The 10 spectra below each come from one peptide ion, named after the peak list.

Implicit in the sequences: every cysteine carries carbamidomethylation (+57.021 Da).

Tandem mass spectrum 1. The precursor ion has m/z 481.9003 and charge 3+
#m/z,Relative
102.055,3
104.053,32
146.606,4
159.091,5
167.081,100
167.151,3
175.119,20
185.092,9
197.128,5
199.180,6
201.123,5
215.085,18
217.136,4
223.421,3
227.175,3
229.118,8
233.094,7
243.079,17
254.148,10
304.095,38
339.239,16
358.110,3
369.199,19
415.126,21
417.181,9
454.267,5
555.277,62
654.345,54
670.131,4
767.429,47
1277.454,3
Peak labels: 175.12 y1+ | 369.20 y3+ | 555.28 y4+ | 654.35 y5+ | 767.43 y6+ | 243.08 b2-H2O+ | 358.11 b3-H2O+ | 415.13 b4-H2O+ | 102.06 a1+ | 233.09 a2+ | 199.18 int. II-CO | 227.18 int. II | 304.10 int. MDG | 417.18 int. DGMI | 104.05 imm. M | 159.09 imm. W
Plausible peptides:
- EMDGMIIVWGHR (prob. 90%)
Bond coverage: 5 of 11

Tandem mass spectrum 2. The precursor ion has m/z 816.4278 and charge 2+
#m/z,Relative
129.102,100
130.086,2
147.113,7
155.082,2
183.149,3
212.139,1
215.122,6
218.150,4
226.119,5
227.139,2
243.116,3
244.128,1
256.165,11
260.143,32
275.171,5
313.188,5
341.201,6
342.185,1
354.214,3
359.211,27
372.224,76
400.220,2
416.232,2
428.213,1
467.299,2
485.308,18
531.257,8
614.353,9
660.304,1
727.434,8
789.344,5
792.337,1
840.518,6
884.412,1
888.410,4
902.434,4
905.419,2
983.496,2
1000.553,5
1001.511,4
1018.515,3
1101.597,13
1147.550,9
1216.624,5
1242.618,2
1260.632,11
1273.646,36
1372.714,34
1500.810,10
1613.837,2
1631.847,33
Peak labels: 147.11 y1+ | 218.15 y2+ | 275.17 y3+ | 372.22 y4+ | 485.31 y5+ | 614.35 y6+ | 727.43 y7+ | 840.52 y8+ | 1000.55 y9+ | 1101.60 y10+ | 1216.62 y11+ | 1273.65 y12+ | 1372.71 y13+ | 1500.81 y14+ | 260.14 b2+ | 359.21 b3+ | 416.23 b4+ | 531.26 b5+ | 792.34 b7+ | 905.42 b8+ | 1018.52 b9+ | 1147.55 b10+ | 1260.63 b11+ | 129.10 y1-H2O+ | 130.09 y1-NH3+ | 354.21 y4-H2O+ | 243.12 b2-NH3+ | 341.20 b3-H2O+ | 342.19 b3-NH3+ | 1242.62 b11-H2O+ | 1631.85 precursor+ | 155.08 int. PG | 226.12 int. PGA | 400.22 int. KVGD
Plausible peptides:
- MKVGDTCLLELPGAK (prob. 99%)
Bond coverage: 14 of 14

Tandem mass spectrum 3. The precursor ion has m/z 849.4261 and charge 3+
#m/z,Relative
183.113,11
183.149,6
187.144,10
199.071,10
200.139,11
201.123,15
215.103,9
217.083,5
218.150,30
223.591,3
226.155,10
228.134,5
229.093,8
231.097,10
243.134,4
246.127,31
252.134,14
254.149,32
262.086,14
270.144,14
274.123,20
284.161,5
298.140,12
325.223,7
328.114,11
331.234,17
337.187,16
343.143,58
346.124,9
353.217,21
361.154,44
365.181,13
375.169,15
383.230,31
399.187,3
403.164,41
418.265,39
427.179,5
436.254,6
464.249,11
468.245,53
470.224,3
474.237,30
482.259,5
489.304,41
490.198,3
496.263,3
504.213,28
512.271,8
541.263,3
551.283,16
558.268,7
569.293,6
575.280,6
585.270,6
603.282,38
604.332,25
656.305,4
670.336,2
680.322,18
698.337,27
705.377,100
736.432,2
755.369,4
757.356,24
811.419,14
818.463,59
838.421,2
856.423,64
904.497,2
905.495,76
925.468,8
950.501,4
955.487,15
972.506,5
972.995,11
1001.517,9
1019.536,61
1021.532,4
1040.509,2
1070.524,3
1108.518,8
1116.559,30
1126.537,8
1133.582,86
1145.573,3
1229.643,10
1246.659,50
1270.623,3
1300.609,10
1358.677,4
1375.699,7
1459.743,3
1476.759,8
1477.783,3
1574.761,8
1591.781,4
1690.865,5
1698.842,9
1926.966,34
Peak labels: 218.15 y2+ | 331.23 y3+ | 418.27 y4+ | 489.30 y5+ | 604.33 y6+ | 705.38 y7+ | 818.46 y8+ | 905.50 y9+ | 1019.54 y10+ | 1133.58 y11+ | 1246.66 y12+ | 1375.70 y13+ | 1476.76 y14+ | 1591.78 y15+ | 1690.87 y16+ | 972.51 y19++ | 201.12 b2+ | 361.15 b3+ | 474.24 b4+ | 603.28 b5+ | 757.36 b7+ | 856.42 b8+ | 955.49 b9+ | 1070.52 b10+ | 1300.61 b12+ | 200.14 y2-H2O+ | 1001.52 y10-H2O+ | 1116.56 y11-NH3+ | 1229.64 y12-NH3+ | 1358.68 y13-NH3+ | 1459.74 y14-NH3+ | 1574.76 y15-NH3+ | 1926.97 y19-NH3+ | 183.11 b2-H2O+ | 343.14 b3-H2O+ | 585.27 b5-H2O+ | 838.42 b8-H2O+ | 199.07 int. DT-H2O | 215.10 int. VD | 217.08 int. DT | 228.13 int. LN | 229.09 int. NN | 231.10 int. TE | 243.13 int. IE | 246.13 int. CI-CO | 254.15 int. PGV | 262.09 int. TC | 274.12 int. CI | 328.11 int. DTE-H2O | 346.12 int. DTE | 353.22 int. PGVV | 375.17 int. TCI | 403.16 int. CIE | 468.25 int. PGVVD | 504.21 int. TCIE | 569.29 int. PGVVDT
Plausible peptides:
- VTCIEPGVVDTELNNSITDASLAK (prob. 99%)
Bond coverage: 20 of 23

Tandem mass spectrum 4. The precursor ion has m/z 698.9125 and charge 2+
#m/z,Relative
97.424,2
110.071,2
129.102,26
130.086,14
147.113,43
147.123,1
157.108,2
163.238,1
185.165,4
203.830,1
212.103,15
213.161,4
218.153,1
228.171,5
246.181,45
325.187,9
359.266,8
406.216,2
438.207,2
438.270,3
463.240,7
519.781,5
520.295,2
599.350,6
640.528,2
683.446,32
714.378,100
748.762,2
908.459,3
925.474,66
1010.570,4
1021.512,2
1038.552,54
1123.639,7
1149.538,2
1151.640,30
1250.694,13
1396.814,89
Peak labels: 147.11 y1+ | 246.18 y2+ | 359.27 y3+ | 683.45 y6+ | 599.35 b5+ | 714.38 b6+ | 406.22 b7++ | 925.47 b8+ | 463.24 b8++ | 1038.55 b9+ | 519.78 b9++ | 1151.64 b10+ | 129.10 y1-H2O+ | 130.09 y1-NH3+ | 228.17 y2-H2O+ | 1123.64 a10+ | 1396.81 precursor+ | 185.17 int. IV-CO | 212.10 int. PN | 213.16 int. IV | 325.19 int. PNL | 438.27 int. PNLI
Plausible peptides:
- RITVEDPNLIVK (prob. 99%)
Bond coverage: 7 of 11

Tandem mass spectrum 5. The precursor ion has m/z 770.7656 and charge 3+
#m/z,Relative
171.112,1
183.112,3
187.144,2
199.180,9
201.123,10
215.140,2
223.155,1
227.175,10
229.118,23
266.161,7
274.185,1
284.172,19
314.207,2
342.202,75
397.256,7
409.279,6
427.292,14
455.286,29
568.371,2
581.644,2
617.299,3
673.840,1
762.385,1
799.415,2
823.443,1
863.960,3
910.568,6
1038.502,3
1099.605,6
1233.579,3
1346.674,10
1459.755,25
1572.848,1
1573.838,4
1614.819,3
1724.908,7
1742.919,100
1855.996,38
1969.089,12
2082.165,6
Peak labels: 284.17 y2+ | 397.26 y3+ | 823.44 y13++ | 1742.92 y14+ | 1856.00 y15+ | 1969.09 y16+ | 2082.17 y17+ | 229.12 b2+ | 342.20 b3+ | 455.29 b4+ | 568.37 b5+ | 266.16 y2-H2O+ | 1724.91 y14-H2O+ | 201.12 a2+ | 314.21 a3+ | 427.29 a4+ | 199.18 int. LI-CO | 227.18 int. LI | 762.39 int. PHERLE
Plausible peptides:
- LDLIIPHERLEEVNEILHK (prob. 90%)
Bond coverage: 7 of 18

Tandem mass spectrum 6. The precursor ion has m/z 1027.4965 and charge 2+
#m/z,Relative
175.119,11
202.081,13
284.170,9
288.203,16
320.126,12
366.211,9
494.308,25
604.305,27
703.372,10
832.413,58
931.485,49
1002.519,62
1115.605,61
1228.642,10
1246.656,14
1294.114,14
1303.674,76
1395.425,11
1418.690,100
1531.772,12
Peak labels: 175.12 y1+ | 288.20 y2+ | 604.31 y5+ | 703.37 y6+ | 832.41 y7+ | 931.49 y8+ | 1002.52 y9+ | 1115.61 y10+ | 1246.66 y11+ | 1303.67 y12+ | 1418.69 y13+ | 1531.77 y14+ | 1228.64 y11-H2O+ | 202.08 int. SN
Plausible peptides:
- FSNSSLDGMLAVEVSNDLR (prob. 99%)
Bond coverage: 12 of 18

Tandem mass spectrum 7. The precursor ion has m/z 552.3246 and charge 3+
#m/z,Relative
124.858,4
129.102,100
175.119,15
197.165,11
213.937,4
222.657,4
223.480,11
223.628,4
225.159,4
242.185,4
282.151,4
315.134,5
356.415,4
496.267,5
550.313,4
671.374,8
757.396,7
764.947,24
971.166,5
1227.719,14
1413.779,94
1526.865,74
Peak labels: 175.12 y1+ | 222.66 y3++ | 1227.72 y10+ | 1413.78 y12+ | 1526.87 y13+ | 242.19 b2+ | 757.40 y6-NH3+ | 225.16 b2-NH3+
Plausible peptides:
- KLADQVILQSDLRR (prob. 90%)
Bond coverage: 5 of 13

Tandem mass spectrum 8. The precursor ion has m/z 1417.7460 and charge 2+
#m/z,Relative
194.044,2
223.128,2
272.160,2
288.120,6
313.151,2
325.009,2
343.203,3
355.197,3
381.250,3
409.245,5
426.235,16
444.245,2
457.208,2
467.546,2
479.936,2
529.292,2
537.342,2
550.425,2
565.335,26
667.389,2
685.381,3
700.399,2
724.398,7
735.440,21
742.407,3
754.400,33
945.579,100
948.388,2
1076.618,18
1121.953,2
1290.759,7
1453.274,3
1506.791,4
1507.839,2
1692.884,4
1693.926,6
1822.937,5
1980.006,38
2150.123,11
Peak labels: 409.25 y3+ | 565.34 y5+ | 735.44 y7+ | 945.58 y9+ | 1076.62 y10+ | 1290.76 y12+ | 1692.88 y16+ | 1980.01 y19+ | 2150.12 y21+ | 272.16 b3+ | 343.20 b4+ | 444.25 b5+ | 685.38 b7+ | 742.41 b8+ | 426.24 b5-H2O+ | 667.39 b7-H2O+ | 724.40 b8-H2O+ | 288.12 int. SAE | 381.25 int. PIGI | 537.34 int. PIGIGV
Plausible peptides:
- IASATIQGISAEADSETLMPIGIGVYVK (prob. 90%)
Bond coverage: 13 of 27

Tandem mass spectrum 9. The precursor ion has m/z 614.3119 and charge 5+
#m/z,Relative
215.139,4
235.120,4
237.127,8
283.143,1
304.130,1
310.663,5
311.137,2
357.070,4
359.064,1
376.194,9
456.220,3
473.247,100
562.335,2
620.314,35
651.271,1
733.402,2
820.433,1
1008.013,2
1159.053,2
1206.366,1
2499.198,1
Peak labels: 376.19 y3+ | 473.25 y4+ | 237.13 y4++ | 620.31 y5+ | 310.66 y5++ | 733.40 y6+ | 820.43 y7+ | 215.14 b2+ | 562.34 b5+ | 456.22 y4-NH3+ | 235.12 int. PH | 283.14 int. FY-CO | 311.14 int. FY
Plausible peptides:
- ITPHLWFDKEAKEAAEFYASIFPNSR (prob. 90%)
Bond coverage: 7 of 25

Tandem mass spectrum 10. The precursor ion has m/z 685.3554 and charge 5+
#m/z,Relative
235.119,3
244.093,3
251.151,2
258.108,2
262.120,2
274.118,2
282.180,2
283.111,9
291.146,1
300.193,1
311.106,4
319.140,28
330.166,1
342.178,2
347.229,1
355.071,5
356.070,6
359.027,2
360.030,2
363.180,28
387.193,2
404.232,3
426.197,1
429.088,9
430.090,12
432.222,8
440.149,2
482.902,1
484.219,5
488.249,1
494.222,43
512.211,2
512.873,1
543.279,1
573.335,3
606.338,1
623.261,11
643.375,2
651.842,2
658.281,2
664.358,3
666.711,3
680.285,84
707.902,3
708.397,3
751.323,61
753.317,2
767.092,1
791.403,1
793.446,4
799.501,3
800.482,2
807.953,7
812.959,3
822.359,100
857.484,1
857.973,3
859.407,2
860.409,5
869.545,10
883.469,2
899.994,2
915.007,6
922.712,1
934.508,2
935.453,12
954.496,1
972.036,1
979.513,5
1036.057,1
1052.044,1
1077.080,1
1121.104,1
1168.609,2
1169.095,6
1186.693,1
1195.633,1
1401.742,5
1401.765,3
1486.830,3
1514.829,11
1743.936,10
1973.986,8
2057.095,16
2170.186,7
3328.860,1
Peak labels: 363.18 y3+ | 494.22 y4+ | 623.26 y5+ | 680.29 y6+ | 751.32 y7+ | 822.36 y8+ | 935.45 y9+ | 1973.99 y18+ | 1168.61 y21++ | 319.14 b3+ | 432.22 b4+ | 658.28 b6-NH3+ | 291.15 a3+ | 404.23 a4+ | 235.12 int. PH | 244.09 int. NE | 258.11 int. AGE | 262.12 int. FN | 282.18 int. TVV-H2O | 300.19 int. TVV | 330.17 int. ETV | 342.18 int. NLN
Plausible peptides:
- GFNLNETVVLPHKPSRQPTICVIAAGEMGMR (prob. 90%)
Bond coverage: 11 of 30

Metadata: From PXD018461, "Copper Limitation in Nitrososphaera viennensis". The sample was prepared from Nitrososphaera viennensis EN76. enzyme=trypsin. The mass spectrometer was Q Exactive Plus. Processing: isotope clusters collapsed and converted to charge 1; other peaks left as measured.